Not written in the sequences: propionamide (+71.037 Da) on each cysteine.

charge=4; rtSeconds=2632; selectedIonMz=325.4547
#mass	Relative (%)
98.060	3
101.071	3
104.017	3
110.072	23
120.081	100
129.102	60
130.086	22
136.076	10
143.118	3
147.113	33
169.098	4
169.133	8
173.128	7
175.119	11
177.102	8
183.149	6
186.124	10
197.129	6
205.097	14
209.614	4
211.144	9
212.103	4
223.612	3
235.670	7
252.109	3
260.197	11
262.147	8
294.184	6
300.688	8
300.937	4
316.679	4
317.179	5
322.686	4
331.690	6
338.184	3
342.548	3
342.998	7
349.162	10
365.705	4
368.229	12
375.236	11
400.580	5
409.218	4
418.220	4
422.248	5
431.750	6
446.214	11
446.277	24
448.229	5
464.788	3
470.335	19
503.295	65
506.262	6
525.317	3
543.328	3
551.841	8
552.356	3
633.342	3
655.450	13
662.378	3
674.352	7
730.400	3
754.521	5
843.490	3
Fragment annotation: 147.11 y1 +K | 260.20 y2 +L | 470.34 y4 +PL | 235.67 y4²⁺ | 655.45 y6 +GK | 754.52 y7 +V | 551.84 y10²⁺ +PNH | 368.23 y10³⁺ | 400.58 y11³⁺ +P | 300.69 y11⁴⁺ | 197.13 b2 +VP | 294.18 b3 +P | 129.10 y1-H2O | 130.09 y1-NH3 | 543.33 y10-NH3²⁺ | 169.13 a2 | 349.16 internal PNH | 446.21 internal PPNH | 448.23 internal PNHV | 633.34 internal PNHVGK | 110.07 immonium H | 300.94 y11⁴⁺+i
Putative peptide: VPPNHVGKPLLK
Confidence: 0.99
PTMs: none
Matched intensity: 41%
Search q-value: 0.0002
Protein match: Protein FAM98A (FAM98A, Q8NCA5)
Location: 182-193
Species: Homo sapiens
Neutral mass: 1297.790 Da
Residues whose order the peaks leave open: N4-H5, G7-K8, P9-L10

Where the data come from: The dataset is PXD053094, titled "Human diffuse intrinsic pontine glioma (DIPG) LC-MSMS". Source organism: Homo sapiens. Sample details: material: anti-Flag immunoprecipitate from whole-cell lysate; extract: Flag affinity pull-down, SDS-PAGE gel bands. The protein sample was treated with trypsin for digestion. Tandem mass spectra were obtained on Q Exactive HF by means of HCD fragmentation.